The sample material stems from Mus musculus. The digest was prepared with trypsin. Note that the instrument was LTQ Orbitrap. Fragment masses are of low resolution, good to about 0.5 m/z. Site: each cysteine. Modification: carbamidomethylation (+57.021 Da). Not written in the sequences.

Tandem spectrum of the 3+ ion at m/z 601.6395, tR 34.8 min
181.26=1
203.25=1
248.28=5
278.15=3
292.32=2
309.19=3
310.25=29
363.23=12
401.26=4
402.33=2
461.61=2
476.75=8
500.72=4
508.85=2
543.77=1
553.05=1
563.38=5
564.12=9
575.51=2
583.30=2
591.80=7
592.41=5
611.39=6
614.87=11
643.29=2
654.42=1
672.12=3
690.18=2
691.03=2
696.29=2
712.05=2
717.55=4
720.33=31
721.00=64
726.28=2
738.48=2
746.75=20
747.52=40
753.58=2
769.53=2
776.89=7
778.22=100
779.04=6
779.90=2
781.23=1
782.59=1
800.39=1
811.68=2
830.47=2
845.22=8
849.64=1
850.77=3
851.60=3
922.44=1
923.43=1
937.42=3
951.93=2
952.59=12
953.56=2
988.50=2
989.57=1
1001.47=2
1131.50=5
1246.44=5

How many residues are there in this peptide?
Residues: 15.

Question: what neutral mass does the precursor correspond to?
With 1.00728 as the proton mass, (m/z − 1.00728) × 3 = 1801.897 Da.

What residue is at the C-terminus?
Arginine, symbol R.

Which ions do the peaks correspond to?
mz,ion
248.28,b2+
310.25,y2+
363.23,b3+
476.75,y7++
564.12,y14+++
575.51,b5+
611.39,y4+
614.87,y10++
717.55,b7+
721.00,y12++
726.28,y5+
747.52,b13++
769.53,y13-H2O++
778.22,y13++
845.22,y14++
952.59,y7+
953.56,y7+ isotope

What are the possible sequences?
IK[Label:13C(6)]DPDAAK[Label:13C(6)]PEDWDER[Label:13C(6)]
Assignment confidence: high, 99%

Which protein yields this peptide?
Calreticulin (Calr, P14211), residues 208 to 222.

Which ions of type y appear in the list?
y2, y4, y5, y7, y10, y12, y13 and y14.

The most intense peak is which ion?
At m/z 778.22: y13++, corresponding to the last 13 residues (DPDAAKPEDWDER), charge 2+.